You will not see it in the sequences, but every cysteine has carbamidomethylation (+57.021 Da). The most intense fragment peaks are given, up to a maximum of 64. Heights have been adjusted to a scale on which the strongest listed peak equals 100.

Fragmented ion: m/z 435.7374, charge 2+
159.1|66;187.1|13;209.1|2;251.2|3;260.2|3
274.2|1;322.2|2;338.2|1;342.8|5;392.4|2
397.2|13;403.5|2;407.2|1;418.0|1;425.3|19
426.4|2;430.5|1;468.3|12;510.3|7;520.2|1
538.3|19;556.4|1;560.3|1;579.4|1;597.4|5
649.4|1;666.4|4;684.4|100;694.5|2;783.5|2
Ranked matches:
* SVSEAHLK (99%)
Mods: none; Chemical formula: C37H63N11O13; Monoisotopic mass: 869.4607 Da; Error: -0.5 ppm; Backbone bonds with an ion: 6 of 7; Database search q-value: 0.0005; Source protein: Glial fibrillary acidic protein (GFAP, A0A6J0U1G0); Protein positions: 412-419; Taxon: Pogona vitticeps; Observed mass: 869.460 Da
Annotated peaks:
159.1|66 "a2+";187.1|13 "b2+";209.1|2 "?";251.2|3 "?";260.2|3 "y2+"
274.2|1 "?";322.2|2 "?";338.2|1 "?";342.8|5 "y6++";392.4|2 "y7++"
397.2|13 "y3+";403.5|2 "?";407.2|1 "?";418.0|1 "?";425.3|19 "?"
426.4|2 "?";430.5|1 "?";468.3|12 "y4+";510.3|7 "?";520.2|1 "?"
538.3|19 "?";556.4|1 "?";560.3|1 "?";579.4|1 "y5-H2O+";597.4|5 "y5+"
649.4|1 "?";666.4|4 "y6-H2O+";684.4|100 "y6+";694.5|2 "?";783.5|2 "y7+"

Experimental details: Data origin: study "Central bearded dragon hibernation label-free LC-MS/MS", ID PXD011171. Source species: Pogona vitticeps. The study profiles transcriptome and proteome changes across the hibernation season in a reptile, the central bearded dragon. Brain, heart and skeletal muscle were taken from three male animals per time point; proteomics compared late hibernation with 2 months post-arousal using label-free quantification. Digestion: trypsin. Tandem mass spectra were obtained on Orbitrap Fusion Lumos. Expect fragment mass errors of up to 0.5 m/z.